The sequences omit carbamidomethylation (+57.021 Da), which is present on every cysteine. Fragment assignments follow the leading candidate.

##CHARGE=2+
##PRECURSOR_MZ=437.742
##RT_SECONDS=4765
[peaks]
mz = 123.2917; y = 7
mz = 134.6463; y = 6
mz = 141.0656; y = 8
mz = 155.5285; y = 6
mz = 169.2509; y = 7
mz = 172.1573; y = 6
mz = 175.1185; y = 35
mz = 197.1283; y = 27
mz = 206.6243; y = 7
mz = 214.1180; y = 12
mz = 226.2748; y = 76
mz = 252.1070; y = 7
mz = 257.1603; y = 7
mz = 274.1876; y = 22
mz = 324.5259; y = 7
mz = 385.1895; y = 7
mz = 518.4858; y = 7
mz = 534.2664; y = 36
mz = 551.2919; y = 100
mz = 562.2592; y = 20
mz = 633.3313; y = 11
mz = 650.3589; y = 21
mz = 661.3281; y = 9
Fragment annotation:
- y1 +R, 175.1185
- y2 +V, 274.1876
- y4 +NY, 551.2919
- y5 +V, 650.3589
- y2-NH3, 257.1603
- y4-NH3, 534.2664
- y5-NH3, 633.3313
- a2, 197.1283
- VN internal, 214.1180
Interpretation: (-17.03)-QLVNYVR
Probability correct: 98%
Mods: cyclisation to pyroglutamate on the N-terminus | Elemental formula: C40H63N11O11 | Share of listed intensity explained: 60% | Bond coverage: 4 of 6 | Protein match: Small ribosomal subunit protein uS4c (rps4, P48270) | Residues: 85-91 | Neutral mass: 873.469 Da | Order not fixed by the main ion series: Q1-L2, N4-Y5

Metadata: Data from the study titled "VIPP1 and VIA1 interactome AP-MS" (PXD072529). The study covers Synechocystis sp. PCC 6803 and Chlamydomonas reinhardtii. Sample details: extract: co-immunoprecipitation eluate, in-gel trypsin digest. The digesting enzyme was trypsin. Fragmentation by HCD.